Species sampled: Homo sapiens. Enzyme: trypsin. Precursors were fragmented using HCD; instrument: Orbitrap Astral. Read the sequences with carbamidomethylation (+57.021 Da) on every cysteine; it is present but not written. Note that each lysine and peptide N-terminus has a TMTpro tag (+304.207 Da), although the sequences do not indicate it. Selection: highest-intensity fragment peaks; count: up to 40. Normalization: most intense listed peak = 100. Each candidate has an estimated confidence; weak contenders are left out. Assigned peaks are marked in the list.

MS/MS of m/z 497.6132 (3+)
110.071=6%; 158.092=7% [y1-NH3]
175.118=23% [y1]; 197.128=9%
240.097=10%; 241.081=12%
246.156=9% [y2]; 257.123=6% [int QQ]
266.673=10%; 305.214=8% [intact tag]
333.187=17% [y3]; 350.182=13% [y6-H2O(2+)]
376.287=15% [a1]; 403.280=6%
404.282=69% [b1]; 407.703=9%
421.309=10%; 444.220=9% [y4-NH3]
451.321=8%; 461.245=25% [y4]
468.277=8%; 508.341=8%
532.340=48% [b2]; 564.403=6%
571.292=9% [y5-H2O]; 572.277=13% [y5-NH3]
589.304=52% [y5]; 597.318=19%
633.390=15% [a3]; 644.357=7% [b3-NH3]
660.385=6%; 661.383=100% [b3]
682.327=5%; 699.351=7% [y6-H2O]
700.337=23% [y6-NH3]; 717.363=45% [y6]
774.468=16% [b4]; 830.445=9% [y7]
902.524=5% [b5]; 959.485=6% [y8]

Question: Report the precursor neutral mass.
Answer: In daltons, 1489.818, from (m/z − 1.00728) × 3.

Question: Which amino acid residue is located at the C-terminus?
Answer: R, that is, arginine.

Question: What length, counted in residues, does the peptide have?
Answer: It has 10 residues.

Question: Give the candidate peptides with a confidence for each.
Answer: VQELQQQSAR
Confidence in the match: 99%

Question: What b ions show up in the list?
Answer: b1, b2, b3, b4 and b5.